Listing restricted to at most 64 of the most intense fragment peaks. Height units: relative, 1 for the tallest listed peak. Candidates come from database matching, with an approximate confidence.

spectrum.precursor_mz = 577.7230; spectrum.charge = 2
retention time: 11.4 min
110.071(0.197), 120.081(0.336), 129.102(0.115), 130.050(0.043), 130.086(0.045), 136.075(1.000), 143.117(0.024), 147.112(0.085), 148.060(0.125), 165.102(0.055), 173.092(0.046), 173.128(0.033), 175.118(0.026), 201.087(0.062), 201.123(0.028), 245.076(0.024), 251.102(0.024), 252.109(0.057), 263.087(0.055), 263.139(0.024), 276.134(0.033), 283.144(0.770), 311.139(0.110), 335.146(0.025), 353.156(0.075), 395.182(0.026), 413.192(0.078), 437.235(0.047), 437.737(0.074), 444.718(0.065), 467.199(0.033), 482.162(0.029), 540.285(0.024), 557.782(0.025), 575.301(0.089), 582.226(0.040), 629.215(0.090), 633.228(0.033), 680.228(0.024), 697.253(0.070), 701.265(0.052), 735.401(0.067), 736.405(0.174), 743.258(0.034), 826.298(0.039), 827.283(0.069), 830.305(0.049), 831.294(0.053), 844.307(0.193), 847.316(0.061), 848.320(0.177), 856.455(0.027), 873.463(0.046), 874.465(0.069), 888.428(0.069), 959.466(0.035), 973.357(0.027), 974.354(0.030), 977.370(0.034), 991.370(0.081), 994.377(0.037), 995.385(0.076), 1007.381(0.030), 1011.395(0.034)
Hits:
- YFTNHNDDE [very high]
Theoretical neutral mass: 1153.4312 Da | Mass error: +0.2 ppm | Cleavages seen: 6 of 8 | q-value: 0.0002 | Residues the ladder does not order: H5-D7
Fragment assignments:
110.071(0.197) "imm. H", 120.081(0.336) "imm. F", 129.102(0.115) "none", 130.050(0.043) "y1-H2O", 130.086(0.045) "none", 136.075(1.000) "imm. Y", 143.117(0.024) "none", 147.112(0.085) "none", 148.060(0.125) "y1", 165.102(0.055) "none", 173.092(0.046) "none", 173.128(0.033) "none", 175.118(0.026) "none", 201.087(0.062) "none", 201.123(0.028) "none", 245.076(0.024) "y2-H2O", 251.102(0.024) "none", 252.109(0.057) "internal NH", 263.087(0.055) "y2", 263.139(0.024) "none", 276.134(0.033) "none", 283.144(0.770) "a2", 311.139(0.110) "b2", 335.146(0.025) "internal TNH-H2O", 353.156(0.075) "internal TNH", 395.182(0.026) "none", 413.192(0.078) "none", 437.235(0.047) "none", 437.737(0.074) "none", 444.718(0.065) "none", 467.199(0.033) "internal TNHN", 482.162(0.029) "internal HNDD", 540.285(0.024) "none", 557.782(0.025) "none", 575.301(0.089) "none", 582.226(0.040) "none", 629.215(0.090) "y5", 633.228(0.033) "none", 680.228(0.024) "none", 697.253(0.070) "none", 701.265(0.052) "none", 735.401(0.067) "none", 736.405(0.174) "none", 743.258(0.034) "y6", 826.298(0.039) "y7-H2O", 827.283(0.069) "y7-NH3", 830.305(0.049) "none", 831.294(0.053) "none", 844.307(0.193) "y7", 847.316(0.061) "none", 848.320(0.177) "none", 856.455(0.027) "none", 873.463(0.046) "none", 874.465(0.069) "none", 888.428(0.069) "none", 959.466(0.035) "none", 973.357(0.027) "y8-H2O", 974.354(0.030) "y8-NH3", 977.370(0.034) "none", 991.370(0.081) "y8", 994.377(0.037) "none", 995.385(0.076) "none", 1007.381(0.030) "b8", 1011.395(0.034) "none"

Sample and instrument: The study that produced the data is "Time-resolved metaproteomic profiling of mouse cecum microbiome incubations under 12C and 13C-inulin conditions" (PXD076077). Proteins were cut into peptides with trypsin. Instrument: Orbitrap Fusion; fragmentation: HCD.